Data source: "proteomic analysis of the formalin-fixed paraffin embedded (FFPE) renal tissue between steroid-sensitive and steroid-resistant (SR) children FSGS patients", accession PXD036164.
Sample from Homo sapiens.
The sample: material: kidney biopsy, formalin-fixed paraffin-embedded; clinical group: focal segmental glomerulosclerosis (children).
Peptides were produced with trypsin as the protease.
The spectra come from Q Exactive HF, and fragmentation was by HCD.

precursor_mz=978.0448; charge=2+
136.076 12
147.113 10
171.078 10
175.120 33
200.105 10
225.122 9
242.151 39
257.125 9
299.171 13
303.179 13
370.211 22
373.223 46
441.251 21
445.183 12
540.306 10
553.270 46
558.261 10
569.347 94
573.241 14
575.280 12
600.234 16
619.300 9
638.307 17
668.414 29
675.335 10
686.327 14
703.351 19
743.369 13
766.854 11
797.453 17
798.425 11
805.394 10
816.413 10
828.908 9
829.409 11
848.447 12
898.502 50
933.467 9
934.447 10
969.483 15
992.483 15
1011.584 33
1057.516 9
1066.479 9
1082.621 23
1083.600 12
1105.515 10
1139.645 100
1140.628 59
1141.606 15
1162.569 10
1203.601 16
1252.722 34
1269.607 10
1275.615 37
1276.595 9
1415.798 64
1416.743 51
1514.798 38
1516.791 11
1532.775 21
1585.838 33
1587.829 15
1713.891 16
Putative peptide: LQQAVM(+31.99)LGALTEVPVPTR, probability 90%
Modifications: dioxidation on M6
Elemental formula: C85H147N23O27S
Backbone bonds with an ion: 14 of 17
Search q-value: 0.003
Source protein: Electrogenic sodium bicarbonate cotransporter 1 (SLC4A4, Q9Y6R1)
Location: 305-322
Organism: Homo sapiens
Measured neutral mass: 1954.075 Da
Order taken from the database: L1-Q2, P14-V15, P16-T17
Peak identities:
1139.65 → y_11
569.35 → y_5
1140.63 → b_11-H2O
898.50 → y_8
373.22 → y_3
242.15 → b_2
1514.80 → y_14
1252.72 → y_12
175.12 → y_1
1585.84 → y_15
1011.58 → y_9
668.41 → y_6
1082.62 → y_10
370.21 → b_3
441.25 → b_4
703.35 → b_6
797.45 → y_7
1713.89 → y_16
1141.61 → b_11-NH3
686.33 → b_6-NH3
299.17 → internal QAV
848.45 → y_16-H2O^2
798.43 → b_7-H2O
816.41 → b_7
540.31 → b_5
200.11 → internal QA
257.13 → internal QQ
225.12 → b_2-NH3